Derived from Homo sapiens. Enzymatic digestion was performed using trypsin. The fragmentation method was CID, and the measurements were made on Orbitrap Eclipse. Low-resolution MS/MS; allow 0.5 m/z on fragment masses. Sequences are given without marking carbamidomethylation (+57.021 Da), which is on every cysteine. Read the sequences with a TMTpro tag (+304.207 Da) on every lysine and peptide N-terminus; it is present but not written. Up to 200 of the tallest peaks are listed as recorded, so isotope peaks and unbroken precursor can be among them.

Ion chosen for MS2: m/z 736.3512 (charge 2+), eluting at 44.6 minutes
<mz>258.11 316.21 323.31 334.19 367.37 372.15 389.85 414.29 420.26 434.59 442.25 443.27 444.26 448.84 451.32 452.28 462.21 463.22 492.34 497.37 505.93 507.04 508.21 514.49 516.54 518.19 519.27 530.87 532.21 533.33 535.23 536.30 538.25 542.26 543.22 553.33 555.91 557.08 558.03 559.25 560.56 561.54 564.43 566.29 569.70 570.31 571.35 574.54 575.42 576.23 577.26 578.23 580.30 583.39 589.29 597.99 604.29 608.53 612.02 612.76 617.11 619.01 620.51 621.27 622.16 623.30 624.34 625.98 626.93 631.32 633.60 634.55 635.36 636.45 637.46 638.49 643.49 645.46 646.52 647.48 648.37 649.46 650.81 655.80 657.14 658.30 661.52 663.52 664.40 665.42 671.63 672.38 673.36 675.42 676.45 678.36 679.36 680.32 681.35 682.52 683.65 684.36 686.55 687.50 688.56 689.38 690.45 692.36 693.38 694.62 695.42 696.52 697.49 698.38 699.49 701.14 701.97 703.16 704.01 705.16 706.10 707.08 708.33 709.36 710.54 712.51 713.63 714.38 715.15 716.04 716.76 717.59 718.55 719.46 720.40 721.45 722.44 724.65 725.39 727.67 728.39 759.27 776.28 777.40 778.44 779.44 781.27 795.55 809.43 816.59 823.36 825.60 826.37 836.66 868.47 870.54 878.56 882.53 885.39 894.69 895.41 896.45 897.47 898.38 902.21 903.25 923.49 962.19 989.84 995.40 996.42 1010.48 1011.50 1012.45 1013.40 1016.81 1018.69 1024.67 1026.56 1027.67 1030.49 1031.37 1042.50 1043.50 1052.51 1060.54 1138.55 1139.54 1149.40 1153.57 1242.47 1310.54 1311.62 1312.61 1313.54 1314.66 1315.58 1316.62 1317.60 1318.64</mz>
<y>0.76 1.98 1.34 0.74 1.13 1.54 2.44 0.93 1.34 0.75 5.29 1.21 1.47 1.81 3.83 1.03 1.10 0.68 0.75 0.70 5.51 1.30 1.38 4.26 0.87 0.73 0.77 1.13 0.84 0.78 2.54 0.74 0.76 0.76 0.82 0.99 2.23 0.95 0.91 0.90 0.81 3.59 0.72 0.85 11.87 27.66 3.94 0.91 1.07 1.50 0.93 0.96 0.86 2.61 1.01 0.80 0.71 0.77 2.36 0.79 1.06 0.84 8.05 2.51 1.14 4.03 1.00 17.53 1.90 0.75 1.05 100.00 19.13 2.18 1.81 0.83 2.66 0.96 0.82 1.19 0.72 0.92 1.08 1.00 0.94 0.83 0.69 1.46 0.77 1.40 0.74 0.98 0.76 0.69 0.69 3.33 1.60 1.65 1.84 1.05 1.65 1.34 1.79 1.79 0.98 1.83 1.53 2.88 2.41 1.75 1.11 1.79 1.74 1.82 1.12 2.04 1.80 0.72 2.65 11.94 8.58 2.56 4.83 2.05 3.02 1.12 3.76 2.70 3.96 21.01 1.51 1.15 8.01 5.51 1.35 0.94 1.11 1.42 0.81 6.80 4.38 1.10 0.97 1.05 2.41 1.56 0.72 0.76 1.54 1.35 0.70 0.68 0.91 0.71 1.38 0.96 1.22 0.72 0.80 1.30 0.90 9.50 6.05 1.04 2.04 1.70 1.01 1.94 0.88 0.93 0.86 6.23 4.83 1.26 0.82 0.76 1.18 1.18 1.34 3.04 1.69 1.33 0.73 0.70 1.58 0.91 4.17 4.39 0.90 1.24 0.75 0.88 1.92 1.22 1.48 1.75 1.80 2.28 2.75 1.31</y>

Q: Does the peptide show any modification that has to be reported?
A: None to report.

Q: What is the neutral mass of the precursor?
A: Neutral mass: 1470.688 Da; formula: (m/z − 1.00728) × 2.

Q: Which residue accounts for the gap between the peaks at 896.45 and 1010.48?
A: The spacing comes out at 114.03. That corresponds to asparagine (N), residue mass 114.04.

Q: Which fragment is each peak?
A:
- b7²⁺, 634.55
- b2, 570.31
- b6²⁺, 569.70
- b4, 896.45
- b5, 1010.48
- b4 M+1, 897.47
- b1, 442.25
- b5 M+1, 1011.50
- b6, 1138.55
- b2 M+1, 571.35
- b1 M+1, 443.27

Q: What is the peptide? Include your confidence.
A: HQYYNQEW (confidence 0.95)

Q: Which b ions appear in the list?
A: b1, b2, b4, b5, b6 and b7.

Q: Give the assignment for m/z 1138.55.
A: The ion at m/z 1138.55 is b6, corresponding to the first 6 residues (HQYYNQ), charge 1+.